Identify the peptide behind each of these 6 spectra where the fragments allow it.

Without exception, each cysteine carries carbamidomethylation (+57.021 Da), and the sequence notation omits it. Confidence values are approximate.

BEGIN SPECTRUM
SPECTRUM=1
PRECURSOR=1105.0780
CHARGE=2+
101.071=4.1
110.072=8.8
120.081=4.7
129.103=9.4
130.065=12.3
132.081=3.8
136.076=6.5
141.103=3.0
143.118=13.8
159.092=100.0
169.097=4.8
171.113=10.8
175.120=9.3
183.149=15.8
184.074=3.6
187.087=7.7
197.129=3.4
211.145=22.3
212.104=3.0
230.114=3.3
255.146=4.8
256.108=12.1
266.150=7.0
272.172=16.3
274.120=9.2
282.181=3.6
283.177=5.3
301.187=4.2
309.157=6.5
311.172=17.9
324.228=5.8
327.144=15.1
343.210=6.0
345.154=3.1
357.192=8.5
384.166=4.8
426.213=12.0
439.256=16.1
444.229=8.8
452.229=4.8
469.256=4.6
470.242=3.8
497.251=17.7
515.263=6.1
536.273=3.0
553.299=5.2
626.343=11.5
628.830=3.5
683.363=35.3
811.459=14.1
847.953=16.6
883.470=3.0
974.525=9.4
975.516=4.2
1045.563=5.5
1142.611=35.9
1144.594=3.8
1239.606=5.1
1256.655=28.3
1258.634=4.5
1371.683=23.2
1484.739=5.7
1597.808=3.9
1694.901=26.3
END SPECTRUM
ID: GIWSAPLIDNPAYKGPWAPR
Confidence: 0.99
Interpreted peaks: 136.076 -> imm(Y); 141.103 -> int. AP-CO; 143.118 -> a2; 159.092 -> imm(W); 169.097 -> int. AP; 171.113 -> b2; 175.120 -> y1; 183.149 -> int. PL-CO; 211.145 -> int. PL; 212.104 -> int. NP; 255.146 -> y2-NH3; 256.108 -> int. WS-H2O; 272.172 -> y2; 274.120 -> int. WS; 282.181 -> int. APL; 283.177 -> int. KGP; 324.228 -> int. PLI; 327.144 -> int. WSA-H2O; 343.210 -> y3; 345.154 -> int. WSA; 357.192 -> b3; 426.213 -> b4-H2O; 439.256 -> int. PLID; 444.229 -> b4; 452.229 -> int. PWAP; 469.256 -> int. KGPW; 497.251 -> b5-H2O; 515.263 -> b5; 553.299 -> int. PLIDN; 626.343 -> y5; 628.830 -> y11 2+; 683.363 -> y6; 811.459 -> y7; 847.953 -> y15 2+; 883.470 -> y16 2+; 974.525 -> y8; 1045.563 -> y9; 1142.611 -> y10; 1256.655 -> y11; 1371.683 -> y12; 1694.901 -> y15

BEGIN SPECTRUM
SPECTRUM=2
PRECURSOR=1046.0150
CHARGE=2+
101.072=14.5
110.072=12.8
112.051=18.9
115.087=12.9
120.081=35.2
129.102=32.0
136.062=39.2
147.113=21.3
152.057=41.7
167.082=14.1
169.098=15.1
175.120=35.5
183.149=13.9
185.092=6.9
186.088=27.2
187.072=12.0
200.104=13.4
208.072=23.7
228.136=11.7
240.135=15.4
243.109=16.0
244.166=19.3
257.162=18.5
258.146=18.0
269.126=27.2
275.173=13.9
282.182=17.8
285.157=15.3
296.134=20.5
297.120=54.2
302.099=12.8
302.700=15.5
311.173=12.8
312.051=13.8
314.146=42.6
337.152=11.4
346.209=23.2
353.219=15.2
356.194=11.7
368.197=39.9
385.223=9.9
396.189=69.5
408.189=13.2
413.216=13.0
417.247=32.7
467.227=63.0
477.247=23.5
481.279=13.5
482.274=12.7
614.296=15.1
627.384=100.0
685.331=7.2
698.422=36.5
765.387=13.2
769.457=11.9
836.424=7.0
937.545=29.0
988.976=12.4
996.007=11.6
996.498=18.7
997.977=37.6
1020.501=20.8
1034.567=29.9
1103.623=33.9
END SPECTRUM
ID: QGGAVAFASTPS(+79.97)PAAAPIAAQK
Confidence: 0.65
Runners-up: QGGAVAFAST(+79.97)PSPAAAPIAAQK (0.20); QGGAVAFAS(+79.97)TPSPAAAPIAAQK (0.15)
Interpreted peaks for the leading candidate: 101.072 -> a1; 120.081 -> imm(F); 129.102 -> y1-H2O; 147.113 -> y1; 169.098 -> int. PA; 186.088 -> b2; 200.104 -> int. AQ; 228.136 -> int. GAV; 240.135 -> int. PAA; 243.109 -> b3; 257.162 -> y2-H2O; 258.146 -> y2-NH3; 275.173 -> y2; 282.182 -> int. API; 285.157 -> int. GGAV; 296.134 -> b4-H2O; 297.120 -> b4-NH3; 311.173 -> int. PAAA; 314.146 -> b4; 346.209 -> y3; 353.219 -> int. AAPI; 385.223 -> a5; 396.189 -> b5-NH3; 413.216 -> b5; 417.247 -> y4; 467.227 -> b6-NH3; 481.279 -> int. PIAAQ; 614.296 -> b7-NH3; 627.384 -> y6; 685.331 -> b8-NH3; 698.422 -> y7; 769.457 -> y8; 937.545 -> y10; 1103.623 -> y12-H3PO4

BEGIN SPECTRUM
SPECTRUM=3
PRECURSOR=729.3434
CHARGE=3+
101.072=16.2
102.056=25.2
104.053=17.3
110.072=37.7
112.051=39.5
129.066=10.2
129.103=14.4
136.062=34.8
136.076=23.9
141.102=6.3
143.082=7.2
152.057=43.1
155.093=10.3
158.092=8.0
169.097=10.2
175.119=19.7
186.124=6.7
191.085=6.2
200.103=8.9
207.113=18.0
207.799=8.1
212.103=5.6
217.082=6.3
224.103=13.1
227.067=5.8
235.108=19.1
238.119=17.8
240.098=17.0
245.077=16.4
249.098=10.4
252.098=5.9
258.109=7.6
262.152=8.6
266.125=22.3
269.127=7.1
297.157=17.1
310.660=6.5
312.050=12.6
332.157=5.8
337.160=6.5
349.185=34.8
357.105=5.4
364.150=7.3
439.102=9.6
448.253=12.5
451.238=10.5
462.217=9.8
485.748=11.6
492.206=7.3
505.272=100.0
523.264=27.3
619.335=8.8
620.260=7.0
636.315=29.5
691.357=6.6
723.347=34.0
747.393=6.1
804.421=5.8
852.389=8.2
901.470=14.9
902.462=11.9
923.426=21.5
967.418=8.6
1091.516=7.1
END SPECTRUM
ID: HQASVPAQTPTS(+79.97)PGQAMNRK
Confidence: 0.85
Runners-up: HQASVPAQT(+79.97)PTSPGQAMNRK (0.10)
Interpreted peaks for the leading candidate: 101.072 -> imm(Q); 104.053 -> imm(M); 110.072 -> imm(H); 129.103 -> y1-H2O; 249.098 -> b2-NH3; 266.125 -> b2; 297.157 -> int. PAQ; 310.660 -> b6 2+; 337.160 -> b3; 451.238 -> y8 2+; 485.748 -> y9-H3PO4 2+; 523.264 -> b5; 619.335 -> y5; 691.357 -> b7; 723.347 -> precursor-H2O 3+; 747.393 -> y6; 804.421 -> y7; 901.470 -> y8

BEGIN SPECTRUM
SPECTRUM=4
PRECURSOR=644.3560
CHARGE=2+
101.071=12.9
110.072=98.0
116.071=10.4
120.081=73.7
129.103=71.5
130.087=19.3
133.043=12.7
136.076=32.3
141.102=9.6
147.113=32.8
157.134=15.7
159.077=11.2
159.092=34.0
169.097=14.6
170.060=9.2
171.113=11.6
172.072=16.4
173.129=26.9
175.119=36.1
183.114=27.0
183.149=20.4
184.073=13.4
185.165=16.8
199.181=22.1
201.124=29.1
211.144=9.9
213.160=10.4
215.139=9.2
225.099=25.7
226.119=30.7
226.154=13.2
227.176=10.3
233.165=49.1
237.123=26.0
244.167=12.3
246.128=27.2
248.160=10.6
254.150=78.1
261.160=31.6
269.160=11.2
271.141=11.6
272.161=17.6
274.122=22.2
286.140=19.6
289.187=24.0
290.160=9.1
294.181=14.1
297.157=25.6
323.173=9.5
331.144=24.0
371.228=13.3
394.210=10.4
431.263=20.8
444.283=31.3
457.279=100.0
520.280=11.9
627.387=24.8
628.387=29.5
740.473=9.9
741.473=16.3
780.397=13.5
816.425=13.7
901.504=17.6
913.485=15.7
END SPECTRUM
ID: HSLVIFDDLTK
Confidence: 0.90
Interpreted peaks: 110.072 -> imm(H); 120.081 -> imm(F); 129.103 -> y1-H2O; 130.087 -> y1-NH3; 147.113 -> y1; 225.099 -> b2; 248.160 -> y2

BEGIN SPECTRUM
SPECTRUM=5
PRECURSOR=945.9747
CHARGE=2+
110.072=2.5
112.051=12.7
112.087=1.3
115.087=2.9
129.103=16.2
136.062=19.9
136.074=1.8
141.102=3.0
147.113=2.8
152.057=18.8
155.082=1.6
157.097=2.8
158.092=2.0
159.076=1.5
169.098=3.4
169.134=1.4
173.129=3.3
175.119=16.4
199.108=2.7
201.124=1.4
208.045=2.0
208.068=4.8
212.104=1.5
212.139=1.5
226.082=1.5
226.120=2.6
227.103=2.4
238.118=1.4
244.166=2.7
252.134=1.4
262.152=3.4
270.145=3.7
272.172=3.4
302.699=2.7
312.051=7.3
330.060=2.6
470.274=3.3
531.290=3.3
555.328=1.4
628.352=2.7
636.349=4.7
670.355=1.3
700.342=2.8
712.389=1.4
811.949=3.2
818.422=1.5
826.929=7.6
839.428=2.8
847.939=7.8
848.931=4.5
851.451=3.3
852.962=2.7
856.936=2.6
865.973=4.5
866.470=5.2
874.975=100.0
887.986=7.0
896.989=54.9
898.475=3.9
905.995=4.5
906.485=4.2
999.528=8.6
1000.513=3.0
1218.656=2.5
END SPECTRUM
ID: T(+79.97)SISGPIRPTAQAPATSR
Confidence: 0.50
Runners-up: TS(+79.97)ISGPIRPTAQAPATSR (0.30); TSIS(+79.97)GPIRPTAQAPATSR (0.10)
Interpreted peaks for the leading candidate: 112.087 -> imm(R-NH3); 158.092 -> y1-NH3; 175.119 -> y1; 252.134 -> int. PTA-H2O; 262.152 -> y2; 270.145 -> int. PTA; 531.290 -> y5; 811.949 -> y16 2+; 896.989 -> precursor-H3PO4 2+; 999.528 -> y10

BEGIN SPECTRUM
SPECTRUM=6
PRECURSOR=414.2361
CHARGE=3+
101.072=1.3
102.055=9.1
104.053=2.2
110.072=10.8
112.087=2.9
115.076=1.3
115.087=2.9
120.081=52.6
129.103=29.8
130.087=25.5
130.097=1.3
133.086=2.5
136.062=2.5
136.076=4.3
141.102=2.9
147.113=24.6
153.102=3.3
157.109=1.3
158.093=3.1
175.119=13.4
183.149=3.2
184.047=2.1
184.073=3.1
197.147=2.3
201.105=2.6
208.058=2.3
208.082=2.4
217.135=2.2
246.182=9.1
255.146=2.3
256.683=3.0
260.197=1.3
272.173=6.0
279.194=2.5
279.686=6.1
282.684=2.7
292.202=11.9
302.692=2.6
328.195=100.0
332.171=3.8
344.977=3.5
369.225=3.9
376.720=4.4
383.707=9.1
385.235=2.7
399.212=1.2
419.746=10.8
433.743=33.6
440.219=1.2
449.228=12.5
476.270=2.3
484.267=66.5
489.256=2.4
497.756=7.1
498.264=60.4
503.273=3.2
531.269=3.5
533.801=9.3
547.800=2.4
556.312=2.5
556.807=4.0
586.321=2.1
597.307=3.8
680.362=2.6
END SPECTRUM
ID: KRS(+79.97)LPPLPPR
Confidence: 0.90
Interpreted peaks: 112.087 -> imm(R-NH3); 157.109 -> y1-H2O; 158.093 -> y1-NH3; 175.119 -> y1; 255.146 -> y2-NH3; 272.173 -> y2; 282.684 -> b5-H3PO4 2+; 369.225 -> y3; 476.270 -> b8-H2O 2+; 533.801 -> b9 2+; 547.800 -> y9-H2O 2+; 556.807 -> y9 2+

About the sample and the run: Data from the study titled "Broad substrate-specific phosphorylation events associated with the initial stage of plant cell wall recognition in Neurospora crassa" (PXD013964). Species sampled: Neurospora crassa. Mycelia lysed, reduced, alkylated, trypsin digested, C18 desalted; 200 µg peptides enriched for phosphopeptides by Fe3+-NTA IMAC; label-free LC-MS/MS on Q Exactive (HF) for global and phospho-proteome. Digested with trypsin.